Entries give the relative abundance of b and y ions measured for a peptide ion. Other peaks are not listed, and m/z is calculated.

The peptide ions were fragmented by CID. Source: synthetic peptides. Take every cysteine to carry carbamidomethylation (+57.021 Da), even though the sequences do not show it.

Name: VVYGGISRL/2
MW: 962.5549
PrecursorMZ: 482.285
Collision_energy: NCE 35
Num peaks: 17
199.144 30 b(2)
288.203 4 y(2)
362.207 8 b(3)
375.235 15 y(3)
383.216 41 y(7)^2+
416.737 29 b(8)^2+
419.229 6 b(4)
432.751 1 y(8)^2+
476.250 2 b(5)
488.319 3 y(4)
545.341 14 y(5)
589.334 9 b(6)
602.362 20 y(6)
676.366 3 b(7)
765.425 100 y(7)
832.468 4 b(8)
864.494 2 y(8)

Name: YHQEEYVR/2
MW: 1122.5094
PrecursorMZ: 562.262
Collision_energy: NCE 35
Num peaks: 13
175.119 3 y(1)
274.187 1 y(2)
283.650 15 y(4)^2+
301.130 79 b(2)
412.201 4 y(6)^2+
429.188 13 b(3)
437.251 8 y(3)
480.730 53 y(7)^2+
687.273 4 b(5)
695.336 26 y(5)
823.394 100 y(6)
850.337 1 b(6)
949.405 3 b(7)

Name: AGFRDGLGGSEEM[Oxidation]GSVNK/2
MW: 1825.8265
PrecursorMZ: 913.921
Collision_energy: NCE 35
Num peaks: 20
432.235 10 b(4)
504.278 10 y(5)
547.262 70 b(5)
651.313 20 y(6)
717.368 30 b(7)
774.389 30 b(8)
780.356 20 y(7)
783.846 30 b(16)^2+
831.411 20 b(9)
840.868 40 b(17)^2+
849.891 100 y(16)^2+
878.402 20 y(17)^2+
1047.485 40 b(11)
1110.473 10 y(11)
1176.528 60 b(12)
1280.579 60 y(13)
1323.563 20 b(13)
1380.585 10 b(14)
1467.617 10 b(15)
1566.685 40 b(16)

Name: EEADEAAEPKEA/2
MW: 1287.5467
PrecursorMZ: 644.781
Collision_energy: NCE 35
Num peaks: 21
219.098 3 y(2)
330.130 5 b(3)
347.193 5 y(3)
444.245 100 y(4)
445.157 25 b(4)
480.219 6 y(9)^2+
515.738 33 y(10)^2+
535.735 10 b(10)^2+
573.288 37 y(5)
574.199 23 b(5)
580.259 10 y(11)^2+
600.257 69 b(11)^2+
715.362 4 y(7)
716.273 14 b(7)
844.405 8 y(8)
845.316 72 b(8)
942.369 7 b(9)
959.432 10 y(9)
1030.469 4 y(10)
1070.464 7 b(10)
1159.511 1 y(11)

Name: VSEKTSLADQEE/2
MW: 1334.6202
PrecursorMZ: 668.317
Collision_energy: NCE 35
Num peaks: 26
277.103 10 y(2)
316.150 3 b(3)
373.208 14 b(7)^2+
405.162 11 y(3)
408.727 1 b(8)^2+
444.245 19 b(4)
466.240 4 b(9)^2+
520.189 39 y(4)
530.269 14 b(10)^2+
545.293 26 b(5)
575.267 19 y(10)^2+
591.226 39 y(5)
594.791 74 b(11)^2+
618.783 8 y(11)^2+
632.325 17 b(6)
704.310 14 y(6)
745.409 73 b(7)
791.342 12 y(7)
816.446 100 b(8)
892.389 17 y(8)
931.473 49 b(9)
1020.484 9 y(9)
1059.532 41 b(10)
1149.527 10 y(10)
1188.574 11 b(11)
1236.559 3 y(11)

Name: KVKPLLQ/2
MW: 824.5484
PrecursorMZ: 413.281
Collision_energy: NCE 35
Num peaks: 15
147.076 58 y(1)
227.163 1 b(4)^2+
228.171 16 b(2)
260.160 16 y(2)
283.705 1 b(5)^2+
340.247 7 b(6)^2+
349.234 4 y(6)^2+
356.266 27 b(3)
373.245 2 y(3)
453.318 2 b(4)
470.297 47 y(4)
566.402 13 b(5)
598.392 52 y(5)
679.487 91 b(6)
697.461 100 y(6)

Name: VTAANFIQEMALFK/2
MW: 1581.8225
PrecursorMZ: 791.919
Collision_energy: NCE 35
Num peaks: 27
272.160 2 b(3)
294.181 22 y(2)
343.198 8 b(4)
407.265 26 y(3)
457.241 9 b(5)
478.302 32 y(4)
490.268 1 y(8)^2+
604.309 17 b(6)
609.343 22 y(5)
620.823 5 y(10)^2+
656.342 13 y(11)^2+
691.860 14 y(12)^2+
717.393 12 b(7)
738.385 35 y(6)
742.384 15 y(13)^2+
845.452 7 b(8)
866.444 86 y(7)
974.494 7 b(9)
979.528 100 y(8)
1105.535 12 b(10)
1126.597 52 y(9)
1176.572 16 b(11)
1240.639 55 y(10)
1289.656 17 b(12)
1311.677 20 y(11)
1382.714 19 y(12)
1436.724 12 b(13)

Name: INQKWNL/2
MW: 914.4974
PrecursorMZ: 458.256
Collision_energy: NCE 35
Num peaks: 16
132.102 4 y(1)
228.134 42 b(2)
242.648 6 b(4)^2+
246.145 20 y(2)
335.687 2 b(5)^2+
344.692 8 y(5)^2+
356.193 16 b(3)
392.709 58 b(6)^2+
401.714 50 y(6)^2+
432.224 28 y(3)
484.288 6 b(4)
560.319 22 y(4)
670.367 26 b(5)
688.378 100 y(5)
784.410 22 b(6)
802.421 36 y(6)

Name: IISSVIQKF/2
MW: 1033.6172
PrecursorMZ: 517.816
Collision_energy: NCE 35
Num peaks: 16
166.086 6 y(1)
227.175 30 b(2)
294.181 12 y(2)
314.207 5 b(3)
404.732 3 y(7)^2+
422.240 8 y(3)
435.276 24 b(8)^2+
500.308 27 b(5)
535.324 20 y(4)
613.392 6 b(6)
634.392 3 y(5)
721.424 7 y(6)
741.451 13 b(7)
808.456 100 y(7)
869.545 19 b(8)
921.540 2 y(8)

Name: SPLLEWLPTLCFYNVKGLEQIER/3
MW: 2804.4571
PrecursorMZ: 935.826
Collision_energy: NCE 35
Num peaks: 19
298.176 2 b(3)
411.260 3 b(4)
540.303 5 b(5)
545.304 1 y(4)
674.347 1 y(5)
726.382 8 b(6)
787.431 1 y(6)
828.414 2 y(13)^2+
839.466 15 b(7)
844.452 4 y(7)
884.956 1 y(14)^2+
972.547 3 y(8)
984.006 100 y(16)^2+
1040.548 36 y(17)^2+
1071.616 1 y(9)
1133.588 55 y(18)^2+
1198.109 38 y(19)^2+
1254.651 14 y(20)^2+
1359.720 2 y(22)^2+